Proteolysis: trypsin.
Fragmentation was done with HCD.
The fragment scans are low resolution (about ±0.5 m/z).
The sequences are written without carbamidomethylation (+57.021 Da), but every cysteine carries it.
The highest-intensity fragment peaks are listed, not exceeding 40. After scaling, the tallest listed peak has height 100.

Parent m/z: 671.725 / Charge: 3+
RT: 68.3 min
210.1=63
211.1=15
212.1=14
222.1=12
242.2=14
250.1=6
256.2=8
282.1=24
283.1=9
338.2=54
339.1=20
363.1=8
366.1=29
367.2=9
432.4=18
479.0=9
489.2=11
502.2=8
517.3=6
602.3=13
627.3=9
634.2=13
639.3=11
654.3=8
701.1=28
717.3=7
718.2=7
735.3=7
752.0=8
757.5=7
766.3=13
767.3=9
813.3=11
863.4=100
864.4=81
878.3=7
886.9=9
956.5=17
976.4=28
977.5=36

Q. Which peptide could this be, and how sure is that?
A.
#1 IKEELPSFLGFLHTLLR | almost certain

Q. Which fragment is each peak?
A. b2 at 242.2; y8(2+) at 479.0; y4 at 502.2; y16(3+) at 634.2; y5 at 639.3; y12(2+) at 701.1; y6-NH3 at 735.3; y13(2+) at 757.5; b15(2+) at 863.4; y15(2+) at 886.9; y8 at 956.5

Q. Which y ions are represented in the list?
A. y4, y5, y8, y12, y13, y15 and y16.

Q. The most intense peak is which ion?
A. Ion b15(2+) is the peak at m/z 863.4: the first 15 residues (IKEELPSFLGFLHTL), charge 2+.

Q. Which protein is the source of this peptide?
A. Putative uncharacterized protein YvcB (yvcB, O06966), residues 354 to 370.

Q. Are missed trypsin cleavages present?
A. Yes, 1; the enzyme did not cut after K2.